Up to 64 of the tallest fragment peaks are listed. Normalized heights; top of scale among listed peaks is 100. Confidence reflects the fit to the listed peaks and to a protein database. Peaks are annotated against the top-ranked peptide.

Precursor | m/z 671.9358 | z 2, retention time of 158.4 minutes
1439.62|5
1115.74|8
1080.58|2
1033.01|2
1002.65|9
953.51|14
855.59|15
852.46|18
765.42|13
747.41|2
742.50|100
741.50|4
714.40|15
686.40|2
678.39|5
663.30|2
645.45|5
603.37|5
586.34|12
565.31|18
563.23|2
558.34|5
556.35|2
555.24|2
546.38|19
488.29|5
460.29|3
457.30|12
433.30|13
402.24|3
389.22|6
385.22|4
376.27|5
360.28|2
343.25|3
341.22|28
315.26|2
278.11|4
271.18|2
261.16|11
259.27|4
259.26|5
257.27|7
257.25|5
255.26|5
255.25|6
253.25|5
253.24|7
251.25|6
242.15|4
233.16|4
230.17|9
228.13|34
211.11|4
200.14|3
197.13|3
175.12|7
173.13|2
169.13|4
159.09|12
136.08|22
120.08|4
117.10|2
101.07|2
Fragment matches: {"Q immonium": 101.07, "F immonium": 120.08, "internal PV-CO": 169.13, "internal PV": 197.13, "a2+": 200.14, "b2-NH3+": 211.11, "b2+": 228.13, "whole tag": 230.17, "internal LF-CO": 233.16, "internal QL": 242.15, "internal LF": 261.16, "b3+": 341.22, "y1+": 376.27, "internal QLF": 389.22, "y2+": 433.30, "a4+": 460.29, "b4+": 488.29, "y3+": 546.38, "y4+": 645.45, "y5+": 742.50, "y6+": 855.59, "y7+": 1002.65, "y8+": 1115.74}
Hits: {"VQLFLPVLGK(tmt)": "firm"}
PTMs: a TMT 6/10/11-plex tag on K10
Formula: C63[13C]4H112N13[15N]O14
Monoisotopic mass: 1341.8587 Da
Precursor mass error: -1.2 ppm
Explained intensity: 54%
Cleavages seen: 8 of 9
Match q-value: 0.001
Species: Mytilus galloprovincialis
Stretches of unproven order: V1-Q2

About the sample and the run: Species: Mytilus galloprovincialis. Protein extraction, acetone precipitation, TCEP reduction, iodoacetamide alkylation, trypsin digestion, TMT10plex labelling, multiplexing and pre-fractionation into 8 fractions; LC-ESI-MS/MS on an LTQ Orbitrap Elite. Conditions of this sample: material: oocytes; multiplexed conditions: seawater control, DMSO 1.5 M, ethylene glycol 1.5 M, each cryoprotectant with flash freezing or monitored slow freezing; fraction: 7. The peptides come from proteins digested with trypsin. Acquisition was done on LTQ Orbitrap Elite.